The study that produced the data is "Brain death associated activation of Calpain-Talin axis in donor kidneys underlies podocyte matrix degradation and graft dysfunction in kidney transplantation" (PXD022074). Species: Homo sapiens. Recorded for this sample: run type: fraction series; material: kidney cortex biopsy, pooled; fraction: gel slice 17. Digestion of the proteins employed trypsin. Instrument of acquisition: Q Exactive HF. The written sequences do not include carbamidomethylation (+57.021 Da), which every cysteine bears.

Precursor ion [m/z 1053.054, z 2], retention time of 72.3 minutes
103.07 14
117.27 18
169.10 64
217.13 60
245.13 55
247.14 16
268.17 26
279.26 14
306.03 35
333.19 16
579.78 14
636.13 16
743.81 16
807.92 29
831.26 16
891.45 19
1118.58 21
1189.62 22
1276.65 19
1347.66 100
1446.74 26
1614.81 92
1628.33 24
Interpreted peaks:
- 247.14: b2
- 268.17: internal PAV
- 807.92: y15 2+
- 891.45: y7
- 1118.58: y9
- 1189.62: y10
- 1276.65: y11
- 1347.66: y12
- 1446.74: y13
Top hit: FVPFPAVASANICNVVLMR (confidence 0.90)
Modifications: only the fixed ones; Formula: C96H153N25O24S2; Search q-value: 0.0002; Precursor neutral mass: 2104.093 Da